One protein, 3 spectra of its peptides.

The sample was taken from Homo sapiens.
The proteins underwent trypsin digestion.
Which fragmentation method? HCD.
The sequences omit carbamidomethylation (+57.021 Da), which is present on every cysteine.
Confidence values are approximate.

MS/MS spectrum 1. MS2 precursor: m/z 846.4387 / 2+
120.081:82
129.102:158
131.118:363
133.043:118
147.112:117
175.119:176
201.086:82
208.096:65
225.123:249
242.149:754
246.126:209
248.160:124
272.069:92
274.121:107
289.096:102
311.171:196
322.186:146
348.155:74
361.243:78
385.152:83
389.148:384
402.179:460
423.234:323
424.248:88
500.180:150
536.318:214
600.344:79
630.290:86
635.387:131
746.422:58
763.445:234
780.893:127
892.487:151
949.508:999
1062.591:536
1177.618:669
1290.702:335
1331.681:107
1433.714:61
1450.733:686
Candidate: IQCLDLGEQVLTFR (probable)
Matched peaks: F immonium at 120.081, C(cam) immonium at 133.043, y1 at 175.119, b2-NH3 at 225.123, b2 at 242.149, int. CL-CO at 246.126, int. CL at 274.121, int. QC at 289.096, y2 at 322.186, b3-NH3 at 385.152, int. CLD at 389.148, b3 at 402.179, y3 at 423.234, y4 at 536.318, b5 at 630.290, y5 at 635.387, y6-NH3 at 746.422, y6 at 763.445, y13-H2O++ at 780.893, y7 at 892.487, y8 at 949.508, y9 at 1062.591, y10 at 1177.618, y11 at 1290.702, y12-NH3 at 1433.714, y12 at 1450.733

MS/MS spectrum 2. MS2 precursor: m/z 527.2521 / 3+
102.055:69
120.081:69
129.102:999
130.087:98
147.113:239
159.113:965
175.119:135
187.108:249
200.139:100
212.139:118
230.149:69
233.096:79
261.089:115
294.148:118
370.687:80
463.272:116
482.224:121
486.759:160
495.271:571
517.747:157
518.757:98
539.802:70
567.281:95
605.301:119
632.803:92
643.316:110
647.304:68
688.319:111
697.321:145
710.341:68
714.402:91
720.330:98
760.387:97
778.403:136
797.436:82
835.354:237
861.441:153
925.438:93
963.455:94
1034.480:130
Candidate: SVEMVAKDDGSGQTR (confident)
Matched peaks: E immonium at 102.055, a2 at 159.113, y1 at 175.119, b2 at 187.108, int. AK at 200.139, int. EM-CO at 233.096, int. EM at 261.089, y6-H2O++ at 294.148, y9++ at 482.224, y10++ at 517.747, y11++ at 567.281, y6 at 605.301, y12++ at 632.803, y13-H2O++ at 688.319, y13++ at 697.321, y7 at 720.330, y8 at 835.354, y9 at 963.455, y10 at 1034.480

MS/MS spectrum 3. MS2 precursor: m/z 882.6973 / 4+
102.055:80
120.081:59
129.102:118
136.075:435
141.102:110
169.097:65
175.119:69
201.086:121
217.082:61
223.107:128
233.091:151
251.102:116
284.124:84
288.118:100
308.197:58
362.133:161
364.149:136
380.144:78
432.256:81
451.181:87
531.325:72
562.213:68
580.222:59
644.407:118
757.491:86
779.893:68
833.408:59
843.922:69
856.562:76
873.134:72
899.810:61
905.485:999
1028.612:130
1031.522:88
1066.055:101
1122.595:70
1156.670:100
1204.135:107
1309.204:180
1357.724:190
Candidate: YSEAEYAPPIYIAEMEKEEKQGDVILVSGIR (confident)
Matched peaks: E immonium at 102.055, Y immonium at 136.075, int. AP-CO at 141.102, int. AP at 169.097, y1 at 175.119, int. EA at 201.086, int. SE at 217.082, a2 at 223.107, b2-H2O at 233.091, b2 at 251.102, int. SEA at 288.118, int. PPI at 308.197, b3-H2O at 362.133, int. AEY at 364.149, b3 at 380.144, y4 at 432.256, b4 at 451.181, y5 at 531.325, b5-H2O at 562.213, b5 at 580.222, y6 at 644.407, y7 at 757.491, y8 at 856.562, y23+++ at 873.134, y24+++ at 905.485, y10 at 1028.612, y19++ at 1066.055, y20++ at 1122.595, y11 at 1156.670, y21++ at 1204.135, y23++ at 1309.204, y24++ at 1357.724

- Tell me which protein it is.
  Nuclear pore membrane glycoprotein 210-like (NUP210L, Q5VU65).